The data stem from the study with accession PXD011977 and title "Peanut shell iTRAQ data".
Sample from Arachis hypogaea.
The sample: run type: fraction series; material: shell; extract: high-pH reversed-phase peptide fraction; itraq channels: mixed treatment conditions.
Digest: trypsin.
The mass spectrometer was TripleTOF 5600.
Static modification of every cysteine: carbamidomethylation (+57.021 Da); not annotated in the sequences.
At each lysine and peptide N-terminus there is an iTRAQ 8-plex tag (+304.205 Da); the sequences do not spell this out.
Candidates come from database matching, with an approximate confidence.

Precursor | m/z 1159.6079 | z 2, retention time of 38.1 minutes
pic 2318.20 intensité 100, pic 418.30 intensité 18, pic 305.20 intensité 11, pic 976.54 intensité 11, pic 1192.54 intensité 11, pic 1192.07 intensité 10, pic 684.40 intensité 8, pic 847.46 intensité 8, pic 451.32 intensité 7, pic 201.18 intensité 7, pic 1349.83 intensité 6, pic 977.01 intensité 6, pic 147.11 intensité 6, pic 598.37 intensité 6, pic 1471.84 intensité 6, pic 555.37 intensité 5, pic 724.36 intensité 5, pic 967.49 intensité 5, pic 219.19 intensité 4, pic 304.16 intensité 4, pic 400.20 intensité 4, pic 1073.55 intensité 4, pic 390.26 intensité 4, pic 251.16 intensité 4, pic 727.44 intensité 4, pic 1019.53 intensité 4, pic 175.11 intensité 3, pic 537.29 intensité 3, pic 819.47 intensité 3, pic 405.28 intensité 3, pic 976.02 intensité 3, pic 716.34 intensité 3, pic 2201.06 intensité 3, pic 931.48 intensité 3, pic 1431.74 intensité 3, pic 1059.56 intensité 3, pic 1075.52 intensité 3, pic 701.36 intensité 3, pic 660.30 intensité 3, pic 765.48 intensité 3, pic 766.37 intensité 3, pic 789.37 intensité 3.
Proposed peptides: {"IHEYPELLYEEFK": "confident, 99%"}
Modified residues: only the fixed ones | Molecular formula: C96[13C]14H164N22[15N]2O30 | Theoretical neutral mass: 2317.2456 Da | Precursor error: -19.1 ppm | Bond coverage: 9 of 12 | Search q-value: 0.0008
Marked peaks:
- b1, 418.30
- b3, 684.40
- b4, 847.46
- y1, 451.32
- y2, 598.37
- y9, 1471.84
- b2, 555.37
- b6, 1073.55
- y3, 727.44
- y5, 1019.53
- b6^2, 537.29
- a4, 819.47